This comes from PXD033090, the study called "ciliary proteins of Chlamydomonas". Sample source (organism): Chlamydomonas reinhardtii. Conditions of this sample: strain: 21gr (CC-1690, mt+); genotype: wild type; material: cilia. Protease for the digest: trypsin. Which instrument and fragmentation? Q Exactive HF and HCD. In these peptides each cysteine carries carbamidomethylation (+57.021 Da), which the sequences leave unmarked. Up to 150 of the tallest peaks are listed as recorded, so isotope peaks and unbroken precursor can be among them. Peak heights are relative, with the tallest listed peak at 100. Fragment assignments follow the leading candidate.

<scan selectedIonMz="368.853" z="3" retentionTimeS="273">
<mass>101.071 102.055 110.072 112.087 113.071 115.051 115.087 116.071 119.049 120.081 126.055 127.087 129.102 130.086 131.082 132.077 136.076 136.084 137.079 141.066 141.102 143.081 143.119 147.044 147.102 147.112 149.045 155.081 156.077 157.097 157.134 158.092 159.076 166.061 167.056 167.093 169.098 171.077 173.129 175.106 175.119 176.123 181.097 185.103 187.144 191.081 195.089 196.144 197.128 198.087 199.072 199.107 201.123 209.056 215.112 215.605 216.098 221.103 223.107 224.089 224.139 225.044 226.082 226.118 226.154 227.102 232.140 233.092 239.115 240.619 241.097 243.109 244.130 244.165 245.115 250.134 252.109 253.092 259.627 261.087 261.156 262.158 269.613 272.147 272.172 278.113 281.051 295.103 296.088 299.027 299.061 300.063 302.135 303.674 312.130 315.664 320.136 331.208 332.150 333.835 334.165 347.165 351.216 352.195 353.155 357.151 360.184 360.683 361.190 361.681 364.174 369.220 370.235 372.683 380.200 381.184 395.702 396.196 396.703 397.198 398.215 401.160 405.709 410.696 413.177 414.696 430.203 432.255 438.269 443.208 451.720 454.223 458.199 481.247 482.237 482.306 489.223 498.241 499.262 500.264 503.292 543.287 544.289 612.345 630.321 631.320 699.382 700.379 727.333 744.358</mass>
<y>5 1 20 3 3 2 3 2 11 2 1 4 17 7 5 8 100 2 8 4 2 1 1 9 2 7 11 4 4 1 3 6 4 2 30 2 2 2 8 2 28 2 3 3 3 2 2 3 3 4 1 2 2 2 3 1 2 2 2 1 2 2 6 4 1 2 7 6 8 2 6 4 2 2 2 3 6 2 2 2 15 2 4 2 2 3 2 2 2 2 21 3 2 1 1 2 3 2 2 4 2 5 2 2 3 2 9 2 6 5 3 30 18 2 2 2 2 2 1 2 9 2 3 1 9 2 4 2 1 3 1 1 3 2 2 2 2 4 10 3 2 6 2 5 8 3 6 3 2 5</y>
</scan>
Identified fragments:
y1 +K	147.112
y2 +N	261.156
y2(2+)	131.082
y3 +H	398.215
y4 +T	499.262
y4(2+)	250.134
y5 +I	612.345
y6 +S	699.382
b2 +YN	278.113
y1-H2O	129.102
y1-NH3	130.086
y2-NH3	244.130
y3-H2O	380.200
y3-NH3	381.184
y4-H2O	481.247
y4-NH3	482.237
y7-NH3(2+)	405.709
b2-NH3	261.087
internal ITH	352.195
internal THN	353.155
imm. Q	101.071
imm. H	110.072
imm. Y	136.076
imm. Y M+1	137.079
y2 M+1	262.158
y4 M+1	500.264
Likeliest peptide: YNQSITHNK
Estimated confidence: high, 99%
Modifications: none
Intensity explained: 33%
Bond coverage: 7 of 8
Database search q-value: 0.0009
Protein: Outer dynein arm protein 1 (ODA1, A8JF70)
Location: 146-154
Organism: Chlamydomonas reinhardtii
Precursor neutral mass: 1103.537 Da
Stretches of unproven order: Y1-N2